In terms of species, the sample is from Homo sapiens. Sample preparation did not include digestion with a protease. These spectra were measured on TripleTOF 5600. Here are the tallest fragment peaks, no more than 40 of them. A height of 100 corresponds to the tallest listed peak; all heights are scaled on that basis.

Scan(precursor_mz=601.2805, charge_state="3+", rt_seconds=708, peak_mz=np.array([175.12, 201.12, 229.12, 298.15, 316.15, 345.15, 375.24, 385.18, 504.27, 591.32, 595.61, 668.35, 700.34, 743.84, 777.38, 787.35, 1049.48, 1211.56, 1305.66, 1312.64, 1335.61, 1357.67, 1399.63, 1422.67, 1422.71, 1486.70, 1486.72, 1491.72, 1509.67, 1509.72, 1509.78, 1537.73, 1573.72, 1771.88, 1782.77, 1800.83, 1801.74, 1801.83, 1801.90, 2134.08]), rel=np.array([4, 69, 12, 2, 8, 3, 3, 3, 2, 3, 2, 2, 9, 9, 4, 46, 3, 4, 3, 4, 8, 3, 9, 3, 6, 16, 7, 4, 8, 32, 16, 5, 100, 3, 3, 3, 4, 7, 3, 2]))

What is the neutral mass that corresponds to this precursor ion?
In daltons, 1800.820, from (m/z − 1.00728) × 3.

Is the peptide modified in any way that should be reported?
Yes. Modification(s): oxidation on M10.

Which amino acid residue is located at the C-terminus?
Arginine (R).

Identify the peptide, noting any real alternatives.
{"DISSSTSRTM[Oxidation]ESESLR": 0.99}

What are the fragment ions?
175.12 -> y1; 201.12 -> a2; 229.12 -> b2; 298.15 -> b3-H2O; 316.15 -> b3; 375.24 -> y3; 385.18 -> b4-H2O; 504.27 -> y4; 591.32 -> y5; 595.61 -> p-NH3³⁺; 700.34 -> y12²⁺; 743.84 -> y13²⁺; 787.35 -> y14²⁺; 1211.56 -> b11; 1312.64 -> y11; 1399.63 -> y12; 1486.70 -> y13; 1509.72 -> y14-CH4SO; 1573.72 -> y14; 1801.83 -> p

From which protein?
Toll-like receptor 7 (TLR7, Q9NYK1), residues 607 to 622.